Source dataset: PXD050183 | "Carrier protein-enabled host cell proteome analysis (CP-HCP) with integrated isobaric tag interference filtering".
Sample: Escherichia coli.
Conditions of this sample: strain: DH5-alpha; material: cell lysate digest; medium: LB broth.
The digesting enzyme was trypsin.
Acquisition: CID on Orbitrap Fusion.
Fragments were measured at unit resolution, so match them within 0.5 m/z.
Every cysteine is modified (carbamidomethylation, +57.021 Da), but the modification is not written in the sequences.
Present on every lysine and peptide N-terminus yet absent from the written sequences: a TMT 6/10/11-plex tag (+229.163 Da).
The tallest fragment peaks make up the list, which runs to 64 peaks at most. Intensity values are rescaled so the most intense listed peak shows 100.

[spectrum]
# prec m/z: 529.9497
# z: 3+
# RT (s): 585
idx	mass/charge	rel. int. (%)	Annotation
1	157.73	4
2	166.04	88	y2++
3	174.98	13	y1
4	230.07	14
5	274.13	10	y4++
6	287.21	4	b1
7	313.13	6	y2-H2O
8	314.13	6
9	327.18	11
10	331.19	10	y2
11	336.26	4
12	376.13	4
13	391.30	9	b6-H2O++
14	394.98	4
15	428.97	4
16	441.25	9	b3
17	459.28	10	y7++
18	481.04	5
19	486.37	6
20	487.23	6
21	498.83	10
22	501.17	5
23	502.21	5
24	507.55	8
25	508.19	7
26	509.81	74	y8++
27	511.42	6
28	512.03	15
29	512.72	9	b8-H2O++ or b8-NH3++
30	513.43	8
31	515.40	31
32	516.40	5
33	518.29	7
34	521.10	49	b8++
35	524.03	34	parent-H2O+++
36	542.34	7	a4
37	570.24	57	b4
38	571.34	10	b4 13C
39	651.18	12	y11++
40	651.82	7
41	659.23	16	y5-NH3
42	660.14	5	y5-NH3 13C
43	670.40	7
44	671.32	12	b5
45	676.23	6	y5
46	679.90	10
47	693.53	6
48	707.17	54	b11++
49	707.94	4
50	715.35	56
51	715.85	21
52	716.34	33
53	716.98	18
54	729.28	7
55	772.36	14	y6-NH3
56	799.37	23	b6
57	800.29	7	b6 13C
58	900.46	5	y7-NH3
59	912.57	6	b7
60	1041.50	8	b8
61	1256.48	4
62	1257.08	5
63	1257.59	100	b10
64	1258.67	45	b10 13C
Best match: GPGETQLETDRR, probability 0.99
PTMs: only the fixed ones | Formula: C62[13C]4H111N20[15N]O24 | Monoisotopic mass: 1586.8215 Da | Error: +3.6 ppm | Matched intensity: 67% | Cleavages seen: 9 of 11 | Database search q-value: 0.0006 | From protein: GTPase HflX (hflX, P25519) | Location: 154-165 | Species: Escherichia coli | Observed mass: 1586.827 Da | Order taken from the database: P2-G3, T9-D10